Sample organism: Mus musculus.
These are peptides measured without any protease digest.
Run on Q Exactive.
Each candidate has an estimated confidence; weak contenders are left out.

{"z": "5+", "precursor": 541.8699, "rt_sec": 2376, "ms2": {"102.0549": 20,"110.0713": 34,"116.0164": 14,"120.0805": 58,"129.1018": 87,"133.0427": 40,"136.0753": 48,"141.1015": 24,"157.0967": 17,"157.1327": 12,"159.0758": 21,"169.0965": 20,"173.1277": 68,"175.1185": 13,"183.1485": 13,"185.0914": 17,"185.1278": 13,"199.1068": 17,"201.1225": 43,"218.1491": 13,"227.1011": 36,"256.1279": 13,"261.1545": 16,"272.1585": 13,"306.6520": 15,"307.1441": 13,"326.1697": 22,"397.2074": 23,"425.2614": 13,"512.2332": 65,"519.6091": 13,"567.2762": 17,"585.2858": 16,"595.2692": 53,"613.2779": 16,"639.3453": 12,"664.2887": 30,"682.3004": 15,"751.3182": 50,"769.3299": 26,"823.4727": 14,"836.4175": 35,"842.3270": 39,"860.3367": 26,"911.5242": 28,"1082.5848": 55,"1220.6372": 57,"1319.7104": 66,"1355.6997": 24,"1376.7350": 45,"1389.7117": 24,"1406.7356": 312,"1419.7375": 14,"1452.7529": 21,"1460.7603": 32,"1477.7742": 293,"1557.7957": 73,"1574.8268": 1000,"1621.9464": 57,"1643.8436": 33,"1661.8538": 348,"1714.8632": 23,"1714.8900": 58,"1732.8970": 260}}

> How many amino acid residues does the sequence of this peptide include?
24 amino acid residues.

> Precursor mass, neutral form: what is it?
A neutral mass of 2704.313 Da follows from (m/z − 1.00728) × 5.

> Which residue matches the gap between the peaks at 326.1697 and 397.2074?
Between the peaks lies a gap of 71.0377, matching alanine (A), for which the residue mass is 71.0371.

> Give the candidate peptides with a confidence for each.
  PEVADTC[Carbamidomethyl]SLASPASVC[Carbamidomethyl]RTQHLHLR (0.99)

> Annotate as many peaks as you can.
175.1185 (y1) | 425.2614 (y3) | 1220.6372 (y9) | 1319.7104 (y10) | 1406.7356 (y11) | 1477.7742 (y12) | 1574.8268 (y13) | 1661.8538 (y14) | 1732.8970 (y15) | 227.1011 (b2) | 326.1697 (b3) | 397.2074 (b4) | 512.2332 (b5) | 613.2779 (b6) | 860.3367 (b8) | 1389.7117 (y11-NH3) | 1460.7603 (y12-NH3) | 1557.7957 (y13-NH3) | 1643.8436 (y14-H2O) | 1714.8900 (y15-H2O) | 595.2692 (b6-H2O) | 842.3270 (b8-H2O) | 199.1068 (a2) | 585.2858 (a6) | 141.1015 (internal PA-CO) | 157.0967 (internal SP-CO) | 157.1327 (internal LA-CO) | 159.0758 (internal AS) | 169.0965 (internal PA) | 173.1277 (internal SL-CO) | 185.0914 (internal SP) | 185.1278 (internal LA) | 201.1225 (internal SL) | 256.1279 (internal ASP) | 272.1585 (internal SLA) | 102.0549 (imm(E)) | 110.0713 (imm(H)) | 133.0427 (imm(C(cam)))

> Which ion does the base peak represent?
m/z: 1574.8268 | Ion: y13 | Description: the last 13 residues (PASVCRTQHLHLR), charge 1+

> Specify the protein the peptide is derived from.
Leukotriene A-4 hydrolase (Lta4h, P24527), residues 2 to 25.

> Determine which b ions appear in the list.
b2, b3, b4, b5, b6 and b8.